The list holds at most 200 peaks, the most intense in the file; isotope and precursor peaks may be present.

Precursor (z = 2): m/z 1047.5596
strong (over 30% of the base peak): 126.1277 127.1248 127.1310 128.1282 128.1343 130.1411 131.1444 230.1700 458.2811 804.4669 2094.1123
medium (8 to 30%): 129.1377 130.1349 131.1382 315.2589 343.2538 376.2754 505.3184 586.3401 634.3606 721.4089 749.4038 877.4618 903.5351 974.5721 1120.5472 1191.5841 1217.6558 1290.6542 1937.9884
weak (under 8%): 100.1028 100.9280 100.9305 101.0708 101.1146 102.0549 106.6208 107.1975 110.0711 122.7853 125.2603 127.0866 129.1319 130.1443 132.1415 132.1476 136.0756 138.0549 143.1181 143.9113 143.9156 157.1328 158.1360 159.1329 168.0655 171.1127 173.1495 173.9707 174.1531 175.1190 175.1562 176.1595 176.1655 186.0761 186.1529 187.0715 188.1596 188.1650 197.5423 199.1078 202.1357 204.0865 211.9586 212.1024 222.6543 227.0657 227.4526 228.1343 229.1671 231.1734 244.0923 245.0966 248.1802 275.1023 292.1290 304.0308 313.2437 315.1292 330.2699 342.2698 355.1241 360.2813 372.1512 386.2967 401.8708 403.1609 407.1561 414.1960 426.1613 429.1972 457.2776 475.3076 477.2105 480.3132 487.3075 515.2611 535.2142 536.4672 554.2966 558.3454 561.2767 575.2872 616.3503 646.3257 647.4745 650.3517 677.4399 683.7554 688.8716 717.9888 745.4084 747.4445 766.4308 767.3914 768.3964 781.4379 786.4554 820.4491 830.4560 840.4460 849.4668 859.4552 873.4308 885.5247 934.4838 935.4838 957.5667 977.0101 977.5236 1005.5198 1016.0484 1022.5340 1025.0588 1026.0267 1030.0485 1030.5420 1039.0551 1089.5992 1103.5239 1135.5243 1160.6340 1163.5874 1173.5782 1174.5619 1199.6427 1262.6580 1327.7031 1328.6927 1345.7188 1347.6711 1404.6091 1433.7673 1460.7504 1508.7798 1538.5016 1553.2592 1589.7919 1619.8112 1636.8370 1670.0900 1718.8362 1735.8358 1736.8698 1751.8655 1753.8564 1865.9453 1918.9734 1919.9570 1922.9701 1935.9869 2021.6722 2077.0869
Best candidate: (tmt)-IDQYQGADAVGLEEK(tmt)
ID confidence: 99%
Formula: C86[13C]8H150N20[15N]2O31
Error: +0.0 ppm
Bonds covered: 14 of 14
Source protein: Thioredoxin-like protein 1 (TXNL1, O43396)
Protein positions: 88-102
Species: Homo sapiens
Measured neutral mass: 2093.105 Da
Residues the ladder does not order: none
Ion assignments:
101.07	imm. Q
102.05	imm. E
126.13	reporter
127.12	reporter
127.13	reporter
128.13	reporter
128.13	reporter
129.13	reporter
129.14	reporter
130.13	reporter
130.14	reporter
130.14	reporter
131.14	reporter
131.14	reporter
132.14	reporter 13C
132.15	reporter 13C
136.08	imm. Y
143.12	int(AV-CO)
171.11	int(AV)
187.07	int(AD)
228.13	int(AVG)
230.17	tag ion
231.17	tag ion 13C
244.09	int(DQ)
245.10	int(DQ) 13C
292.13	int(QY)
315.13	int(GADA)
315.26	a1
343.25	b1
372.15	int(QGAD)
376.28	y1
407.16	int(DQY)
429.20	int(GLEE)
458.28	b2
477.21	int(QYQG)
487.31	y2-H2O
505.32	y2
535.21	int(DQYQ)
558.35	a3
586.34	b3
616.35	y3-H2O
634.36	y3
721.41	a4
747.44	y4
749.40	b4
786.46	y5-H2O
804.47	y5
849.47	a5
859.46	b5-H2O
877.46	b5
885.52	y6-H2O
903.54	y6
934.48	b6
935.48	b6 13C
974.57	y7
977.52	a7
1005.52	b7
1039.06	parent-NH3^2
1089.60	y8
1103.52	b8-NH3
1120.55	b8
1160.63	y9
1163.59	a9
1173.58	b9-H2O
1174.56	b9-NH3
1191.58	b9
1199.64	y10-H2O
1217.66	y10
1262.66	a10
1290.65	b10
1327.70	y11-H2O
1328.69	y11-NH3
1345.72	y11
1347.67	b11
1460.75	b12
1508.78	y12
1589.79	b13
1619.81	y13-NH3
1636.84	y13
1718.84	b14
1751.87	y14
2094.11	parent

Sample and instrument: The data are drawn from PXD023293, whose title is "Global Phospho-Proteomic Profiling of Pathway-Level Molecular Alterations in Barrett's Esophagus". organism=Homo sapiens. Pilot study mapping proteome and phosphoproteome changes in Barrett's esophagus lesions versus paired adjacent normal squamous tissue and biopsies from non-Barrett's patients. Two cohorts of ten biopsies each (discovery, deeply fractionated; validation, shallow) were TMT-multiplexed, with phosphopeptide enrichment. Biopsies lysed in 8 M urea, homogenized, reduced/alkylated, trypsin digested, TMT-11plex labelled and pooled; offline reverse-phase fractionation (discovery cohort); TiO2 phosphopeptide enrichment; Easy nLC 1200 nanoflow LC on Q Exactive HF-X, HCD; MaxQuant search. Sample details: material: esophageal biopsy; multiplexed: Barrett's esophagus, paired adjacent normal and non-Barrett's control biopsies. Cleavage enzyme: trypsin. Run on Q Exactive HF-X. The software merged each recognised isotope cluster into one peak at charge 1.